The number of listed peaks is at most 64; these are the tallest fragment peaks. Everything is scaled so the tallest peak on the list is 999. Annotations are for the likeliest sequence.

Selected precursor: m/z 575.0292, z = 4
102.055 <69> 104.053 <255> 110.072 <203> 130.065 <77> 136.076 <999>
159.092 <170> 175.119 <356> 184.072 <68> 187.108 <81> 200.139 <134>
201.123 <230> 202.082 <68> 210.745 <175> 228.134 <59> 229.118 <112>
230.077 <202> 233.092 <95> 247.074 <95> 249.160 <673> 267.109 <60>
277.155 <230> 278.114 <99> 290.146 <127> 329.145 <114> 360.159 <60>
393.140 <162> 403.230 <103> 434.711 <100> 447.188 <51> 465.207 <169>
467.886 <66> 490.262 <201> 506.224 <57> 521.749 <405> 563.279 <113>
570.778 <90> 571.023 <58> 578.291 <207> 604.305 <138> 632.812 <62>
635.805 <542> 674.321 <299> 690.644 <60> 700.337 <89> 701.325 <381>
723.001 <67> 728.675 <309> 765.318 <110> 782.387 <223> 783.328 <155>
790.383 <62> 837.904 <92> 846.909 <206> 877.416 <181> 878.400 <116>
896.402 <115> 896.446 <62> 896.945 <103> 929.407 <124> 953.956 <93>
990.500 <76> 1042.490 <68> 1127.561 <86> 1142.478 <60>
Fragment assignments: {"y1 +R": 175.119, "y2 +D": 290.146, "y3 +I": 403.230, "y4 +S": 490.262, "y5 +N": 604.305, "y6 +W": 790.383, "y7 +S": 877.416, "y8 +L": 990.500, "y9 +H": 1127.561, "y10++ +H": 632.812, "y13++ +GIE": 782.387, "y14++ +E": 846.909, "y15++ +V": 896.446, "y16++ +D": 953.956, "y17+++ +N": 674.321, "y18+++ +Y": 728.675, "b2 +IY": 277.155, "b4 +ND": 506.224, "y14-H2O++": 837.904, "a2": 249.160, "prec-NH3++++": 570.778, "NS-H2O internal": 184.072, "LS internal": 201.123, "NS internal": 202.082, "VE internal": 229.118, "ND internal": 230.077, "EH internal": 267.109, "YN internal": 278.114, "NDV internal": 329.145, "YND internal": 393.140, "Imm-E": 102.055, "Imm-H": 110.072, "Imm-Y": 136.076, "Imm-W": 159.092, "y15++ isotope": 896.945}
Rank 1: IYNDVEGIEHHLSWNSIDR 99%
Explained intensity: 61%
Bond coverage: 16 of 18
Protein match: HTH-type transcriptional regulator MntR (mntR, P54512)
Stretches of unproven order: G7-E9

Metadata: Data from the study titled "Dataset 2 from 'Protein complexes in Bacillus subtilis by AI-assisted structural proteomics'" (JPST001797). Species: Bacillus subtilis subsp. subtilis str. 168. Conditions of this sample: strain: 168; material: cell debris (insoluble fraction); treatment: in-cell crosslinking with DSSO; fraction: SCX 13. Protease used: trypsin. Instrument of acquisition: Q Exactive HF.